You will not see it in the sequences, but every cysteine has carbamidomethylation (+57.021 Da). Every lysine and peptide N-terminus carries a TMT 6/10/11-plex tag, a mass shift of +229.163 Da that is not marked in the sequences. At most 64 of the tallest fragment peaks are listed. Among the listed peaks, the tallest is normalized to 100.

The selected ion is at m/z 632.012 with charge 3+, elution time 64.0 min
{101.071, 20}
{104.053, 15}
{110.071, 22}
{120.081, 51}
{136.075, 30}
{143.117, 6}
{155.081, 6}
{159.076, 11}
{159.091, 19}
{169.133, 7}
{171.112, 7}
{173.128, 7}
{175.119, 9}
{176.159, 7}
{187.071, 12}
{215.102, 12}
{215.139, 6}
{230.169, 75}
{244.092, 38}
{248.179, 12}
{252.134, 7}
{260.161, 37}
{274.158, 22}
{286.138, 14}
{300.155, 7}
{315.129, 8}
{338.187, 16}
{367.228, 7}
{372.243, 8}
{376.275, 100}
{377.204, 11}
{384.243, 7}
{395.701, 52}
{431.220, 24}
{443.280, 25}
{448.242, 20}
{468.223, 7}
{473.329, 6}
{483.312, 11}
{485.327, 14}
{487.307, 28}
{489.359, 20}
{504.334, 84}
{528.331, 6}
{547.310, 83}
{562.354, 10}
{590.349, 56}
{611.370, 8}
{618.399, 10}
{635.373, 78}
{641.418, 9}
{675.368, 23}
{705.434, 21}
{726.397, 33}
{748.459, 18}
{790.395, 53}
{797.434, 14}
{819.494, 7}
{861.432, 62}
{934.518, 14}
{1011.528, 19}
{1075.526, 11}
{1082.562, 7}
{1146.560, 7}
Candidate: M[+15.9949]AVQDAVDALMQK - secure
Mods: oxidation on M1 | Molecular formula: C75[13C]8H142N18[15N]2O25S2 | Share of listed intensity explained: 63% | Backbone bonds with an ion: 12 of 12 | Protein match: Ran GTPase-activating protein 1 (RANGAP1, P46060) | Order taken from the database: none
Identified fragments:
{101.071, 20} [immonium Q]
{104.053, 15} [immonium M]
{110.071, 22} [?]
{120.081, 51} [?]
{136.075, 30} [?]
{143.117, 6} [internal AV-CO]
{155.081, 6} [?]
{159.076, 11} [internal DA-CO]
{159.091, 19} [?]
{169.133, 7} [?]
{171.112, 7} [internal AV]
{173.128, 7} [?]
{175.119, 9} [?]
{176.159, 7} [?]
{187.071, 12} [internal DA]
{215.102, 12} [internal VD]
{215.139, 6} [?]
{230.169, 75} [intact tag]
{244.092, 38} [internal QD]
{248.179, 12} [?]
{252.134, 7} [?]
{260.161, 37} [?]
{274.158, 22} [?]
{286.138, 14} [internal DAV]
{300.155, 7} [internal DAL]
{315.129, 8} [internal QDA]
{338.187, 16} [?]
{367.228, 7} [?]
{372.243, 8} [?]
{376.275, 100} [y1]
{377.204, 11} [b1]
{384.243, 7} [b2-CH4SO]
{395.701, 52} [?]
{431.220, 24} [?]
{443.280, 25} [?]
{448.242, 20} [b2]
{468.223, 7} [?]
{473.329, 6} [?]
{483.312, 11} [b3-CH4SO]
{485.327, 14} [?]
{487.307, 28} [y2-NH3]
{489.359, 20} [?]
{504.334, 84} [y2]
{528.331, 6} [?]
{547.310, 83} [b3]
{562.354, 10} [?]
{590.349, 56} [?]
{611.370, 8} [b4-CH4SO]
{618.399, 10} [?]
{635.373, 78} [y3]
{641.418, 9} [?]
{675.368, 23} [b4]
{705.434, 21} [?]
{726.397, 33} [b5-CH4SO]
{748.459, 18} [y4]
{790.395, 53} [b5]
{797.434, 14} [b6-CH4SO]
{819.494, 7} [y5]
{861.432, 62} [b6]
{934.518, 14} [y6]
{1011.528, 19} [b8-CH4SO]
{1075.526, 11} [b8]
{1082.562, 7} [b9-CH4SO]
{1146.560, 7} [b9]

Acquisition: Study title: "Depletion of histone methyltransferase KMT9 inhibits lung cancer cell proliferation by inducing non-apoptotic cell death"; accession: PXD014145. The sample analysed here came from Homo sapiens. Experimental condition: strain: A549; material: cells; time: 3 days after transfection; medium: DMEM with 10% fetal calf serum; mixed conditions: siControl and siKMT9alpha knock-down, 4 replicates each. Protein digestion was performed with trypsin. Data were collected with HCD fragmentation on Q Exactive.